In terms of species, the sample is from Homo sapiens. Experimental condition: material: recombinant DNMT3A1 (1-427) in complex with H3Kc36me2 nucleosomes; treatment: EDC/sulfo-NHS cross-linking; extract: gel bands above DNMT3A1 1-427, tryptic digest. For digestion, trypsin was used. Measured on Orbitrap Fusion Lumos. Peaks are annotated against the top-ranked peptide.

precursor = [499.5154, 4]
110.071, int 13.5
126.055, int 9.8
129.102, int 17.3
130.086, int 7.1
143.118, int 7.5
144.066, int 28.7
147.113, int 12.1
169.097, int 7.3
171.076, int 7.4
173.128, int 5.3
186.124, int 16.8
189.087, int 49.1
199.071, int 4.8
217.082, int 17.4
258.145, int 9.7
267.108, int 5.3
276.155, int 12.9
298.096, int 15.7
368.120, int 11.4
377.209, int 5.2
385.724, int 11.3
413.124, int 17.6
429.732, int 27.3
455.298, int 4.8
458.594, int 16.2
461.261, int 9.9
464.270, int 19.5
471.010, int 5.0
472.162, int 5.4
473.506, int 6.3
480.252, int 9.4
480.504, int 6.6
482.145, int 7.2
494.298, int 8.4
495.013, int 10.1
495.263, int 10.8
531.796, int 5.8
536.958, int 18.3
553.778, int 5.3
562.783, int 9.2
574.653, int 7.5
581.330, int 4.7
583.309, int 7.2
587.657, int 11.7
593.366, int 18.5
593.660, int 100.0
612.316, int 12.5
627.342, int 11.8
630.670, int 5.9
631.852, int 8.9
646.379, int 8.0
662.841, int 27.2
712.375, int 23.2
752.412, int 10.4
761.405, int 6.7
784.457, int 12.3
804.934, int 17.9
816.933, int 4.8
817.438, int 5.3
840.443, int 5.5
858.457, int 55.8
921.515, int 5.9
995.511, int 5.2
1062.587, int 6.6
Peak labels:
147.113 y1+ +K
276.155 y2+ +E
646.379 y5+ +KLE
761.405 y6+ +D
858.457 y7+ +P
429.732 y7++
995.511 y8+ +H
562.783 y9++ +E
612.316 y10++ +V
662.841 y11++ +T
712.375 y12++ +V
804.934 y13++ +K[+57.0215]
536.958 y13+++
574.653 y14+++ +I
593.660 y15+++ +G
627.342 y16+++ +T
217.082 b2+ +DT
129.102 y1-H2O+
130.086 y1-NH3+
258.145 y2-H2O+
840.443 y7-H2O+
553.778 y9-H2O++
199.071 b2-H2O+
189.087 a2+
495.013 prec-H2O++++
495.263 prec-NH3++++
267.108 int. EH
455.298 int. GIK[+57.0215]V
583.309 int. PDKLE
110.071 imm H
First choice: DTGIK[+57.0215]VTVEHPDKLEEK (strong)
PTMs: carbamidomethylation on K5; Elemental formula: C86H143N23O31; Monoisotopic mass: 1994.0320 Da; Precursor error: +0.2 ppm; Bonds covered: 14 of 16; Source protein: Maltose/maltodextrin-binding periplasmic protein (malE, P0AEX9); Taxon: Escherichia coli